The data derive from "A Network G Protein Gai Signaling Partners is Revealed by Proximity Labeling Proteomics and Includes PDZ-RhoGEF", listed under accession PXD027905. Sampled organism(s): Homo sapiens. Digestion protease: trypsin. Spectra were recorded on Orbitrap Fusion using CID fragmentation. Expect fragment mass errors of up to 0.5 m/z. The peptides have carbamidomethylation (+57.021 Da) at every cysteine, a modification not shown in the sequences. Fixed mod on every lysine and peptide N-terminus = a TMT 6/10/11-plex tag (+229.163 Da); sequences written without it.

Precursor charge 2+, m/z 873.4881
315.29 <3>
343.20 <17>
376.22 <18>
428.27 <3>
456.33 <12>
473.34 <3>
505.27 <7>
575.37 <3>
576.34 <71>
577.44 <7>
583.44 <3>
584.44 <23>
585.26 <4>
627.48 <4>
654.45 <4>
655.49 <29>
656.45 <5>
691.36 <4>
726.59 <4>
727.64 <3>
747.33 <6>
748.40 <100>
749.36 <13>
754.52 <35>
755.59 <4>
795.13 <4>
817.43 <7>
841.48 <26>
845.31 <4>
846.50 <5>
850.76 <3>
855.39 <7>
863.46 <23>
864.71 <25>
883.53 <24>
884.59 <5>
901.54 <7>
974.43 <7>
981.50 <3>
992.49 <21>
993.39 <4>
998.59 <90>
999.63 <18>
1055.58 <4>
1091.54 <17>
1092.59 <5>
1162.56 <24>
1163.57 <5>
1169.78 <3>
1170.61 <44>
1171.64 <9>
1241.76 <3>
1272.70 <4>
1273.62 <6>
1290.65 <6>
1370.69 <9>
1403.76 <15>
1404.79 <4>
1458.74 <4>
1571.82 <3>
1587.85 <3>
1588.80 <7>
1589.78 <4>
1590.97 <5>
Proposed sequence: LLQAVEN(+0.98)GDAEK
Match probability: 0.99
Modifications: deamidation on N7
Calculated mass: 1744.9613 Da
Share of listed intensity explained: 87%
Bonds covered: 11 of 11
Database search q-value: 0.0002
From protein: Ankycorbin (RAI14, Q9P0K7)
Protein positions: 23-34
Taxon: Homo sapiens
Observed mass: 1744.962 Da
Peak annotations:
376.22 y1+
505.27 y2+
576.34 y3+
691.36 y4+
748.40 y5+
863.46 y6+
992.49 y7+
1091.54 y8+
1162.56 y9+
1290.65 y10+
1403.76 y11+
343.20 b1+
456.33 b2+
584.44 b3+
655.49 b4+
754.52 b5+
883.53 b6+
998.59 b7+
1055.58 b8+
1170.61 b9+
1241.76 b10+
1370.69 b11+
974.43 y7-H2O+
1272.70 y10-H2O+
1273.62 y10-NH3+
981.50 b7-NH3+
315.29 a1+
428.27 a2+
627.48 a4+
726.59 a5+
864.71 parent-H2O++
577.44 y3+ M+1
585.26 b3+ M+1
656.45 b4+ M+1
749.36 y5+ M+1
755.59 b5+ M+1
884.59 b6+ M+1
993.39 y7+ M+1
999.63 b7+ M+1
1092.59 y8+ M+1
1163.57 y9+ M+1
1171.64 b9+ M+1
1404.79 y11+ M+1